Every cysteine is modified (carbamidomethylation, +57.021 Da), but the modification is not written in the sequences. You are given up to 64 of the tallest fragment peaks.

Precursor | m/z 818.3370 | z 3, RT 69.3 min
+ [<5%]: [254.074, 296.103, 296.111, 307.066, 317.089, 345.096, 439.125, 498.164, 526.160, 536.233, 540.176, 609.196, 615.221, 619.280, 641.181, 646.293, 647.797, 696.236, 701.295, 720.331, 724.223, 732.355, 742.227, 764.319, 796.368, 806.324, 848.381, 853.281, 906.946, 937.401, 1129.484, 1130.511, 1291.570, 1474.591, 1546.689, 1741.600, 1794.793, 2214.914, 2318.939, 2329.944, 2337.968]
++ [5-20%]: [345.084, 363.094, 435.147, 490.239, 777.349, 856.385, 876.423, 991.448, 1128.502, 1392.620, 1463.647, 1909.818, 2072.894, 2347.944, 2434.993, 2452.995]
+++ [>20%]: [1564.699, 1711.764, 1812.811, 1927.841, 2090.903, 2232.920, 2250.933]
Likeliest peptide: DSCYDTFTATYHDVGTEWER
Confidence: 99%
Other contenders: none
Modifications: only the fixed ones
Elemental formula: C106H145N27O39S
Calculated mass: 2451.9914 Da
Error: -0.9 ppm
Cleavages seen: 17 of 19
Observed mass: 2451.989 Da
Explained peaks: y17 at 2090.903, y18 at 2250.933, y16 at 1927.841, y15 at 1812.811, y14 at 1711.764, y13 at 1564.699, y18-H2O at 2232.920, y14²⁺ at 856.385, y6 at 777.349, y12 at 1463.647, y11 at 1392.620, b3-H2O at 345.084, y17-H2O at 2072.894, parent at 2452.995, y8 at 991.448, y16-H2O at 1909.818, y9 at 1128.502, y3 at 490.239, y7 at 876.423, b3 at 363.094, b6-H2O at 724.223, y19 at 2337.968, y5 at 720.331, y10²⁺ at 646.293, b6 at 742.227, y15-H2O at 1794.793, y10 at 1291.570, internal CYDT at 540.176, b4 at 526.160, y13-H2O at 1546.689, y4 at 619.280, b5 at 641.181, a4 at 498.164, internal CYD at 439.125

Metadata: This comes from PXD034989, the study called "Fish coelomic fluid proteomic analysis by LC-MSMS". Digestion: trypsin. Analysis was carried out on timsTOF Pro.